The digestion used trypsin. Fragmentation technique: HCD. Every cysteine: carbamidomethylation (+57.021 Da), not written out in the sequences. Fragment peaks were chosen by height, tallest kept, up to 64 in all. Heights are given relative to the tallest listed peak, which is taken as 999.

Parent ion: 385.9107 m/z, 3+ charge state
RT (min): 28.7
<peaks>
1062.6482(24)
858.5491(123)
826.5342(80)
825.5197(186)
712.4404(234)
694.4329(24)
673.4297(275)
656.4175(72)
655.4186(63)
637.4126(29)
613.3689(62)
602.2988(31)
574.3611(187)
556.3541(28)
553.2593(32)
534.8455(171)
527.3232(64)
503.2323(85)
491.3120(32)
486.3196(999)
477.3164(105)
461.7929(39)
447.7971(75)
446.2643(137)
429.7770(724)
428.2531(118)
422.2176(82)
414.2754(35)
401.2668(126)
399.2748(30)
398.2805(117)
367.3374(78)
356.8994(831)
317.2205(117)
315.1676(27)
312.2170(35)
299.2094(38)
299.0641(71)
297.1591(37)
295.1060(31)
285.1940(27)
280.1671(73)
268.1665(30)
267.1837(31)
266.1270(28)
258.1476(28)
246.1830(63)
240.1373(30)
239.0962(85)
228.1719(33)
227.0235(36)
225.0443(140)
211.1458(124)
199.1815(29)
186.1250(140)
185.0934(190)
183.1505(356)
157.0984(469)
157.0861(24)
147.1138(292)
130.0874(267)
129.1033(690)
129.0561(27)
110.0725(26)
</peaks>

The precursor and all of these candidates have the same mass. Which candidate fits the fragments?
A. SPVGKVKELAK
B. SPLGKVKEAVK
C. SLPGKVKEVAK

Choice B, SPLGKVKEAVK. For the b and y ions, the match counts are 4 for A, 12 for B and 9 for C.

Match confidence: 99%
Annotation: 129.1033 [y1-H2O]; 130.0874 [y1-NH3]; 147.1138 [y1]; 157.0984 [a2]; 183.1505 [int. PL-CO]; 185.0934 [b2]; 186.1250 [int. GK]; 211.1458 [int. PL]; 228.1719 [y2-H2O]; 240.1373 [int. KE-H2O]; 246.1830 [y2]; 258.1476 [int. KE]; 268.1665 [int. PLG]; 280.1671 [b3-H2O]; 285.1940 [int. GKV]; 299.2094 [y3-H2O]; 317.2205 [y3]; 356.8994 [y10^3]; 398.2805 [int. LGKV]; 401.2668 [y7^2]; 428.2531 [y4-H2O]; 429.7770 [y8^2]; 446.2643 [y4]; 477.3164 [y9-H2O^2]; 486.3196 [y9^2]; 534.8455 [y10^2]; 556.3541 [y5-H2O]; 574.3611 [y5]; 655.4186 [y6-H2O]; 673.4297 [y6]; 858.5491 [y8]